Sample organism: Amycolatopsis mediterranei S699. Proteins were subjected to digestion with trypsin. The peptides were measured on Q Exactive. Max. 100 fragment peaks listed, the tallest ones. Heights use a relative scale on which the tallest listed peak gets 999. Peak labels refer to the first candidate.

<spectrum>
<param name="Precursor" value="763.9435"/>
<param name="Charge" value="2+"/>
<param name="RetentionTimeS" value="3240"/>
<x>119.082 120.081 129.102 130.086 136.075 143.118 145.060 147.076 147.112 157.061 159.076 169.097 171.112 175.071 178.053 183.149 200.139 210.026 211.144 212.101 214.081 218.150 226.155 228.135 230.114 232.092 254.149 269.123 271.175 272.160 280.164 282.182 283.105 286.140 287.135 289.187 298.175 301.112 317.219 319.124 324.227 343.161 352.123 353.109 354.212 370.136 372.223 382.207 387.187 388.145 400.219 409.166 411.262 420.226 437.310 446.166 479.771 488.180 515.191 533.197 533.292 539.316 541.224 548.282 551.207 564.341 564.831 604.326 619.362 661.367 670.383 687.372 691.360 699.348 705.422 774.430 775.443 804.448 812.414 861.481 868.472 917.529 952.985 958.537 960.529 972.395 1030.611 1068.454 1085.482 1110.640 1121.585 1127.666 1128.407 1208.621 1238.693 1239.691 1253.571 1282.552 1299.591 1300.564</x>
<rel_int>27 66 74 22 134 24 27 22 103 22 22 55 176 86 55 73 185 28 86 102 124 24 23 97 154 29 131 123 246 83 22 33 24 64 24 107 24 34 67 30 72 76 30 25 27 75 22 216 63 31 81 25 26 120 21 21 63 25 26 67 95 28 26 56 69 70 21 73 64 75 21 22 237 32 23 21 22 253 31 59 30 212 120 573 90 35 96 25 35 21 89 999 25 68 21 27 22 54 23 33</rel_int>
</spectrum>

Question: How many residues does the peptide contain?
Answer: The peptide is 15 residues long.

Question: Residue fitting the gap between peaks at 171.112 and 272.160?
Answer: gap=101.048; residue=threonine (T); residue mass=101.048

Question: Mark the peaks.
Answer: 129.102 -> y1-H2O+, 130.086 -> y1-NH3+, 143.118 -> a2+, 147.112 -> y1+, 171.112 -> b2+, 254.149 -> b3-H2O+, 269.123 -> internal GTQ-H2O, 272.160 -> b3+, 287.135 -> internal GTQ, 317.219 -> y3+, 324.227 -> internal PII, 372.223 -> a4+, 382.207 -> b4-H2O+, 387.187 -> internal SEGL, 400.219 -> b4+, 437.310 -> internal PIIL, 533.292 -> y5+, 564.341 -> y11++, 604.326 -> y6+, 619.362 -> y12-H2O++, 670.383 -> y13-NH3++, 691.360 -> y7+, 705.422 -> b7-H2O+, 804.448 -> y8+, 917.529 -> y9+, 1030.611 -> y10+, 1110.640 -> y11-NH3+, 1127.666 -> y11+, 1238.693 -> y12-NH3+, 1239.691 -> y12-NH3+ isotope

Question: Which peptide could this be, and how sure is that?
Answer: LGTQPIILSASEGLK [99%]
Apparently also in the isolation window: SSGSSYPSLLQC(cam)LK, charge 2, m/z 763.88; its peaks: 175.071 -> b2+, 232.092 -> b3+, 319.124 -> b4+, 420.226 -> y3+, 548.282 -> y4+, 661.367 -> y5+, 861.481 -> y7+, 958.537 -> y8+